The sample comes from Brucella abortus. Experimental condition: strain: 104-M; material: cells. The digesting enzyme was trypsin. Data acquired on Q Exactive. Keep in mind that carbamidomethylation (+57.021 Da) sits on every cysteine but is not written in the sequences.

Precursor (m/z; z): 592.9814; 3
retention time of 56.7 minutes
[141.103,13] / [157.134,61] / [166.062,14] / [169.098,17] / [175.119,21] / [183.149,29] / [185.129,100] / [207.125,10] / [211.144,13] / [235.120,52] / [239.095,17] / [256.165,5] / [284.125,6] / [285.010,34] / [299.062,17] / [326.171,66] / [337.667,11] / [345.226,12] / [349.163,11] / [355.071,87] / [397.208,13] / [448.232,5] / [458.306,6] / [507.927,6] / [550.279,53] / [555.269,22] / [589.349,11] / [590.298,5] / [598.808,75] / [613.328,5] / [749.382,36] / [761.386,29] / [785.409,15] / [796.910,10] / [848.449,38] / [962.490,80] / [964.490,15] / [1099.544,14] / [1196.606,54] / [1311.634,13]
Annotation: 175.119 (y1+), 345.226 (y3+), 458.306 (y4+), 589.349 (y5+), 749.382 (y6+), 848.449 (y7+), 962.490 (y8+), 1099.544 (y9+), 550.279 (y9++), 1196.606 (y10+), 598.808 (y10++), 1311.634 (y11+), 761.386 (y13++), 507.927 (y13+++), 796.910 (y14++), 185.129 (b2+), 256.165 (b3+), 590.298 (y10-NH3++), 157.134 (a2+), 141.103 (int. AP-CO), 169.098 (int. AP), 183.149 (int. PI-CO), 207.125 (int. PH-CO), 211.144 (int. PI), 235.120 (int. PH), 326.171 (int. PID), 349.163 (int. PHN), 397.208 (int. APID), 448.232 (int. PHNV)
Possible peptides:
1. LAAPIDPHNVCMLGIR (confidence 99%)
Calculated monoisotopic mass: 1775.9175 Da | Precursor mass error: +2.7 ppm | Share of listed intensity explained: 78% | Cleavages seen: 12 of 15 | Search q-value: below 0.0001 | Source protein: Arginase (arcB, P0A2Y1) | Residues: 160-175 | Species: Brucella abortus | Neutral mass: 1775.922 Da